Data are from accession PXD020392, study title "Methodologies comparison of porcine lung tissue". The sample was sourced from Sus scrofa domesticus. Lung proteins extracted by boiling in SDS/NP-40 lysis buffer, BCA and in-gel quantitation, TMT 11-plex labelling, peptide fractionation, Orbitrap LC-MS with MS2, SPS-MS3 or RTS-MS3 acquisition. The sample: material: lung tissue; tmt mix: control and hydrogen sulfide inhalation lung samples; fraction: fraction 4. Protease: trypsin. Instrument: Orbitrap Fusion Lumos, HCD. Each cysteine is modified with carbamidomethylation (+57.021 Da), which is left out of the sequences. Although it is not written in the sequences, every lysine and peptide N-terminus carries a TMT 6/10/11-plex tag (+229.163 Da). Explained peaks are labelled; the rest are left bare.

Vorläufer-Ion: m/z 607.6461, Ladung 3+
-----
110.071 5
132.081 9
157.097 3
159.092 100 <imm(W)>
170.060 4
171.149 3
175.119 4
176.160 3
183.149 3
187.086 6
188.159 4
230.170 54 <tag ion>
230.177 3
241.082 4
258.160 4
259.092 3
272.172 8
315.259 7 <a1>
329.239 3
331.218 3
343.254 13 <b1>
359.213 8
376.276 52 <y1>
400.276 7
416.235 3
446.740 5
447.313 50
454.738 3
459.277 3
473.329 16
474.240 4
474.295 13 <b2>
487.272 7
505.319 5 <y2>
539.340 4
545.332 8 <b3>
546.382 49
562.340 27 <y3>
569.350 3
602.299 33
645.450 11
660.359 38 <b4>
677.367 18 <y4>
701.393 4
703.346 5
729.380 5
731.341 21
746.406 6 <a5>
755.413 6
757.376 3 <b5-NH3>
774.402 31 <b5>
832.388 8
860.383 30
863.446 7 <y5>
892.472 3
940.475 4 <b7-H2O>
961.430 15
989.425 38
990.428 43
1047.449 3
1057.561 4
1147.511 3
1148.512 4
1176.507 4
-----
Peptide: IMADNPSWDGEK (99%)
Modifications: only the fixed ones; Formula: C74[13C]8H127N17[15N]2O25S; Monoisotopic mass: 1819.9180 Da; Matched intensity: 45%; Cleavages seen: 10 of 11; Neutral mass: 1819.916 Da
Further peaks fit a co-eluting peptide: EGADEEEWVVAK, 3+, precursor 607.32. Ions: b2 416.24, y2 447.31, b3 487.27, y3 546.38, b4 602.30, y4 645.45, b5 731.34, b6 860.38, b7 989.43